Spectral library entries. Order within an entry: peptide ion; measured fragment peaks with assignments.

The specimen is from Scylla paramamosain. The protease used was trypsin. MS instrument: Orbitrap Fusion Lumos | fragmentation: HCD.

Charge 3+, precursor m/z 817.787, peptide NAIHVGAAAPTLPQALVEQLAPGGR
101.071,114 = immonium Q;
102.055,59 = immonium E;
110.071,687 = immonium H;
112.087,62 = immonium R-17;
115.087,257;
120.081,226;
127.087,141 = int. PG-28;
129.066,62 = int. GA;
129.102,143;
136.076,212;
141.102,105 = int. AP-28;
155.082,70 = int. PG;
158.092,141 = a2;
169.097,155 = int. AP;
171.113,113 = int. PT-28;
172.108,85 = int. QA-28;
173.128,58;
175.119,325 = y1;
178.305,310;
181.097,226 = int. PT-18;
183.149,94 = int. LP-28;
185.128,74 = int. AI;
185.165,58 = int. LV-28;
186.087,113 = b2;
197.128,61;
198.124,173 = int. PQ-28;
199.108,126 = int. PT;
200.103,77 = int. QA;
201.123,125 = int. VE-28;
209.140,78 = int. HV-28;
211.144,59 = int. LP;
212.103,119 = int. PGG;
213.087,66;
213.160,64 = int. LV;
226.119,930 = int. PQ;
228.134,62 = int. VGA;
229.118,79 = int. VE;
229.130,137 = y5(2+);
232.141,54 = y2;
237.135,126 = int. HV;
240.098,90 = int. EQ-18;
242.150,70 = int. QL;
251.150,77 = int. IH;
252.134,79;
258.108,85 = int. EQ;
269.161,55;
272.136,85 = y3-17;
283.140,64 = int. APGG;
284.197,60 = int. ALV;
289.162,57 = y3;
294.181,62;
297.156,837 = int. PQA;
299.171,123 = b3;
312.155,68;
313.187,98 = int. QAL;
326.182,147;
339.202,57 = int. LPQ;
352.162,57;
353.182,70;
357.177,88 = int. VEQ;
365.193,78 = int. HVGA;
369.188,471 = y4-17;
382.245,101;
386.215,1000 = y4;
408.236,93 = a4;
410.240,259 = int. LPQA;
436.230,659 = b4;
440.225,86 = y5-17;
457.252,529 = y5;
507.267,216;
507.303,110 = a5;
509.308,70 = int. PQALV;
535.299,378 = b5;
570.336,216 = y6;
592.320,163 = b6;
620.351,67;
635.360,61 = a7;
663.357,268 = b7;
681.364,75 = y7-17;
698.394,260 = y7;
734.394,448 = b8;
777.435,61 = a9;
805.431,644 = b9;
809.424,63 = y8-18;
827.437,450 = y8;
926.504,372 = y9;
985.521,166 = b11-18;
1003.530,104 = b11;
1004.535,132 = b11 13C;
1039.589,205 = y10;
1040.592,215 = y10 13C;
1098.605,87 = b12-18;
1110.627,218 = y11;
1111.630,248 = y11 13C;
1116.616,186 = b12;
1117.619,209 = b12 13C;
1238.684,54 = y12;
1239.689,76 = y12 13C;
1335.738,259 = y13;
1336.741,362 = y13 13C
Chance of being right: 0.99